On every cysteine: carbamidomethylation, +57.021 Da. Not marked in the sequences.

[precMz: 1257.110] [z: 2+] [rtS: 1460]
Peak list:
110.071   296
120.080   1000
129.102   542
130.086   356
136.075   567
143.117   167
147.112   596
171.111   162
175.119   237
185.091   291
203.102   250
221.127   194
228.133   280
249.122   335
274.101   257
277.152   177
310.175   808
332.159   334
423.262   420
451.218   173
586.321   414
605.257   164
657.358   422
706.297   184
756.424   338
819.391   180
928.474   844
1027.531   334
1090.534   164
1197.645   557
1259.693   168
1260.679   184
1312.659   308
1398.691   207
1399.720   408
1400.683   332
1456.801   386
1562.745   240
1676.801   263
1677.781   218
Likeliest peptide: TTFTGDTLNYSN(deam)GLVGDVAYLYK (confidence 99%)
Modified residues: deamidation on N12
Formula: C114H169N25O39
Calculated monoisotopic mass: 2512.2010 Da
Share of listed intensity explained: 84%
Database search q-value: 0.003
Measured neutral mass: 2512.205 Da
Residues whose order the peaks leave open: F3-T4, G5-L8, G13-L14, G16-D17
Matched peaks: 120.080 imm. F, 129.102 y1-H2O, 130.086 y1-NH3, 136.075 imm. Y, 143.117 int. GL-CO, 147.112 y1, 171.111 int. GL, 185.091 b2-H2O, 203.102 b2, 221.127 int. TF-CO, 228.133 int. LN, 249.122 int. TF, 274.101 int. TGD, 277.152 int. YL, 310.175 y2, 332.159 b3-H2O, 423.262 y3, 451.218 b4, 586.321 y4, 605.257 b6-H2O, 657.358 y5, 706.297 b7-H2O, 756.424 y6, 819.391 b8-H2O, 928.474 y8, 1027.531 y9, 1197.645 y11, 1312.659 y12, 1399.720 y13, 1562.745 y14, 1676.801 y15

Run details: Protein cleavage by trypsin. The fragmentation method was HCD, and the measurements were made on Q Exactive HF.